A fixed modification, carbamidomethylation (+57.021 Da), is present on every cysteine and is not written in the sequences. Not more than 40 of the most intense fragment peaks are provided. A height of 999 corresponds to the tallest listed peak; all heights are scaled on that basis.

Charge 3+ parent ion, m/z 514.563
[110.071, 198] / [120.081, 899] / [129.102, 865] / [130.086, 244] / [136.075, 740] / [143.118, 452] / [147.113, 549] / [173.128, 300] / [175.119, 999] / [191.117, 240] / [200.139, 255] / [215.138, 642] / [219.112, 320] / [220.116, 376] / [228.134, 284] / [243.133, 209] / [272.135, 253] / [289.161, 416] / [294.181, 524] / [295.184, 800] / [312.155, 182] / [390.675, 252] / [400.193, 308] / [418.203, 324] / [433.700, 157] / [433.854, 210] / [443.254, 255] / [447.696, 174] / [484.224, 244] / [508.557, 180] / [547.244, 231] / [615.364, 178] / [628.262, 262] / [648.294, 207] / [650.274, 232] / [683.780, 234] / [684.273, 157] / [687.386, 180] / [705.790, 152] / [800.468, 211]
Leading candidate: LESIGLENTEENR plus a calcium ion in place of two protons (+37.947 Da), site not determined
Probability correct: 90%
Protein: fructose-bisphosphate aldolase (PTTT1_LOCUS32960, A0A8J9X6Q1)
Location: 81-93
Protein's organism: Phaeodactylum tricornutum
Measured neutral mass: 1540.667 Da
Matched peaks: 175.119 (y1+); 215.138 (a2+); 289.161 (y2+); 418.203 (y3+); 400.193 (y3-H2O+); 272.135 (y2-NH3+); 650.274 (y11++); 547.244 (y4+); 433.854 (y11+++); 243.133 (b2+); 648.294 (y5+); 312.155 (b3-H2O+); 508.557 (prec-H2O+++); 705.790 (y12-H2O++)

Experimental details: The biological source of the sample is Phaeodactylum tricornutum. The sample: material: cells. Digest: trypsin. The spectra were recorded on Q Exactive Plus.